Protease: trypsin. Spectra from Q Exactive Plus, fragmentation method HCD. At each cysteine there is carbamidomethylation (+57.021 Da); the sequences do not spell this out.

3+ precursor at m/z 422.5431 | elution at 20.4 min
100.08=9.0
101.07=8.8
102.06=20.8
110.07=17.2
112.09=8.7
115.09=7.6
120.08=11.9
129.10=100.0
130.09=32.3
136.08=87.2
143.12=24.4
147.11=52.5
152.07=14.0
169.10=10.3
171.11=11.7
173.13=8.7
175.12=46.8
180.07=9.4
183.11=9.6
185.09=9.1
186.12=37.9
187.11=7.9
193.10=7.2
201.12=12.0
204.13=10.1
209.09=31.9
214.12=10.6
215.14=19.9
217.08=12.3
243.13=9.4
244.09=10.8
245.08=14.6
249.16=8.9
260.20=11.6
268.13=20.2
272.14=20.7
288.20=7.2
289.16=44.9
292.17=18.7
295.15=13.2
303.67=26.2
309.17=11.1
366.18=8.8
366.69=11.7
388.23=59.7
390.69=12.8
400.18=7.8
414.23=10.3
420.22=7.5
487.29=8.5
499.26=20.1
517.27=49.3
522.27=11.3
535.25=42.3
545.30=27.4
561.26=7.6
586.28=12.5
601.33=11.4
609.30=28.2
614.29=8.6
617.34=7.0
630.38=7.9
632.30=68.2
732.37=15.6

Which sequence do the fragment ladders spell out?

The 3+ precursor ion, m/z 422.5431, has neutral mass 1264.607 Da.

y ions read from the C-terminal end; the starting point is water plus a proton (19.018):
y1 175.12: +156.10 = R
y2 289.16: +114.04 = N
y3 388.23: +99.07 = V
y4 517.27: +129.04 = E
y5 632.30: +115.03 = D
Delta (MH+ - last y): 633.31 = an unassigned stretch

In the b series, reading runs from the N-terminus and begins at a proton (1.007):
b2 292.17: +291.16 = a gap, perhaps K + Y
b3 420.22: +128.05 = Q
b4 535.25: +115.03 = D

Across the two ladders, b 535.25 to the complement of y 632.30: 99.07 = V

Combined: <gap 291.16>QDVDEVNR. These steps give only the mass of each gap.

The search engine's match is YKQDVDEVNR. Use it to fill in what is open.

291.16 = YK (calculated 291.158)
Peptide mass: 1264.605 Da (calculated).

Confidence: 99%
Annotation: 101.07 is Imm-Q; 102.06 is Imm-E; 112.09 is Imm-R-NH3; 136.08 is Imm-Y; 175.12 is y1; 268.13 is b4(2+); 272.14 is y2-NH3; 289.16 is y2; 292.17 is b2; 388.23 is y3; 420.22 is b3; 499.26 is y4-H2O; 517.27 is y4; 535.25 is b4; 614.29 is y5-H2O; 632.30 is y5